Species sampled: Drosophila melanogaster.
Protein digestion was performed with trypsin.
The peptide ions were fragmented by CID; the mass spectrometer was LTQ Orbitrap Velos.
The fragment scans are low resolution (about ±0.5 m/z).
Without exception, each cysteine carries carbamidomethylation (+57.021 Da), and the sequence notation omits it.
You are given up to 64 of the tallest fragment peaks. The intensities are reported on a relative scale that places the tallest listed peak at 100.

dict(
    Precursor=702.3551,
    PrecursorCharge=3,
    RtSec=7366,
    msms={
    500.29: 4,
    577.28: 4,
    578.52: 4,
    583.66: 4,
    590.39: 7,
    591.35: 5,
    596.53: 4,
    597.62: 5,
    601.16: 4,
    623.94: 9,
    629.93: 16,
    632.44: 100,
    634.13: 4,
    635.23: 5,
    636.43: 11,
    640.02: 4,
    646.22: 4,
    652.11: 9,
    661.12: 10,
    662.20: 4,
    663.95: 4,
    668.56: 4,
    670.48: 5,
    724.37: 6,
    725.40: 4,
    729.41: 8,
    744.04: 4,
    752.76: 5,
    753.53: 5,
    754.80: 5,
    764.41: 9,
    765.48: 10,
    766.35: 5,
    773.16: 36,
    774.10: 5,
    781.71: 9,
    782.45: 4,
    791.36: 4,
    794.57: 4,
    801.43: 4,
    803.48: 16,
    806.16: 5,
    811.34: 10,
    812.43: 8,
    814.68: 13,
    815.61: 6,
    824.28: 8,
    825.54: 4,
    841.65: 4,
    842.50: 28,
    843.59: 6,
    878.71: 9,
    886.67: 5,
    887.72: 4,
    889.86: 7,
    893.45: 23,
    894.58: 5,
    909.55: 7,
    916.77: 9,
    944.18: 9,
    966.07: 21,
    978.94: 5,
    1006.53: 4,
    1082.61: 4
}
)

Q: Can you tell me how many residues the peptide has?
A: A total of 17 residues.

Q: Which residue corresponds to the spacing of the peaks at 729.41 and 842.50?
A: The observed gap, 113.09, agrees with the residue mass of leucine or isoleucine (L/I), 113.08.

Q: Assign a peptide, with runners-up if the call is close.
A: AEWLTQLPCIQESQFVR, probability 0.99

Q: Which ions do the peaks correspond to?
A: 500.29 [b4], 632.44 [y10 2+], 636.43 [y5], 729.41 [b6], 765.48 [y6], 766.35 [y6 13C], 803.48 [y13 2+], 842.50 [b7], 843.59 [b7 13C], 893.45 [y7], 894.58 [y7 13C], 916.77 [b15 2+], 944.18 [y15-H2O 2+], 966.07 [b16 2+], 1006.53 [y8]

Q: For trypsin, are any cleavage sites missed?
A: There are none.

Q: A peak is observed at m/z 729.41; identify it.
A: The ion observed at m/z 729.41 is b6. It represents the first 6 residues (AEWLTQ), charge 1+.